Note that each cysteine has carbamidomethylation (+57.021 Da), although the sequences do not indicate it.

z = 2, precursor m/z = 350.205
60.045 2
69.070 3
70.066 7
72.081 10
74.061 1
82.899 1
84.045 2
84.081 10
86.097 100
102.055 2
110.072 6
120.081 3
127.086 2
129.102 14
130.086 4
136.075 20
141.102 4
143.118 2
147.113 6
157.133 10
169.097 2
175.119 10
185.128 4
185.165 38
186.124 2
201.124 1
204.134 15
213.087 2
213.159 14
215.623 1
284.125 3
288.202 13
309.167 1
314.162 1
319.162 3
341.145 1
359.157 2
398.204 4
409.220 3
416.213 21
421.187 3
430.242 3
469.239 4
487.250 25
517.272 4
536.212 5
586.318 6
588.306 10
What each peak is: imm. P (70.066) | imm. V (72.081) | imm. K-NH3 (84.081) | imm. L/I (86.097) | y1-H2O (129.102) | y1-NH3 (130.086) | AP-CO internal (141.102) | y1 (147.113) | AP internal (169.097) | a2 (185.165) | y2-H2O (186.124) | y2 (204.134) | PD internal (213.087) | b2 (213.159) | APD internal (284.125) | y3 (319.162) | APDG internal (341.145) | y4-H2O (398.204) | y4 (416.213) | y5-H2O (469.239) | y5 (487.250) | y6 (586.318)
Candidate sequences:
1. IVAPDGK (near certain)
PTMs: none; Calculated monoisotopic mass: 698.3963 Da; Matched intensity: 72%; Protein match: GOLD domain-containing protein (100119838, A0A7M7G962); Protein positions: 60-66; Organism: Nasonia vitripennis; Measured neutral mass: 698.395 Da; Order not fixed by the main ion series: none

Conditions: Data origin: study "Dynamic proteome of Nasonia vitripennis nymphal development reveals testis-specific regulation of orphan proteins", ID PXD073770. Organism: Nasonia vitripennis. The proteins had been digested by trypsin. MS/MS acquired on Q Exactive HF.